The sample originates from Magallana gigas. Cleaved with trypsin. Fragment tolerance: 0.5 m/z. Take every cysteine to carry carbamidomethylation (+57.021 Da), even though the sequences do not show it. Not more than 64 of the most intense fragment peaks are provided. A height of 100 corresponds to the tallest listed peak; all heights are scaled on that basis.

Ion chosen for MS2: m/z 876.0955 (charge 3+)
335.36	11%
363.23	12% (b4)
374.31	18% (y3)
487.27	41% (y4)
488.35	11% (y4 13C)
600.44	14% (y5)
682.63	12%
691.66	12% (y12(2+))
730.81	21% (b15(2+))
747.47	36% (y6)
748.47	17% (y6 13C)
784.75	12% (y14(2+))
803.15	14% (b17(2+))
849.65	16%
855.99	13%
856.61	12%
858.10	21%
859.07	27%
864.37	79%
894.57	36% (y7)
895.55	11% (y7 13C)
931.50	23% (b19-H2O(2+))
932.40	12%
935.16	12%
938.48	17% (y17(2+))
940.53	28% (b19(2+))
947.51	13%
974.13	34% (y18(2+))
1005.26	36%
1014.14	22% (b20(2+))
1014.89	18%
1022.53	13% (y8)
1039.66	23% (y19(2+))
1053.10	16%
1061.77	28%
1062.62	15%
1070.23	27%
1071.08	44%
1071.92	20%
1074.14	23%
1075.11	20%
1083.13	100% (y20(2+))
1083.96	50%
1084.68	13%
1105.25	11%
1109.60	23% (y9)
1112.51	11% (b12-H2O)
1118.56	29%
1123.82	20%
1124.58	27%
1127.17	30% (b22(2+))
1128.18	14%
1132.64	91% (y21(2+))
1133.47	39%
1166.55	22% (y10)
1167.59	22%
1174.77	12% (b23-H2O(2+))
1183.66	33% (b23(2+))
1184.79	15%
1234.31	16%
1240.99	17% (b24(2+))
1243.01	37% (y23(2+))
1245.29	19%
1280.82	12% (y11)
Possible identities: {"AAGYVSMANHGADTNGSQFFILLNK": "99%"}
Modified residues: none | Precursor mass error: +0.0 ppm | Explained intensity: 52% | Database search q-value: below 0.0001 | Measured neutral mass: 2625.265 Da | Order not shown by the fragments: G3-Y4, N9-G11, A12-D13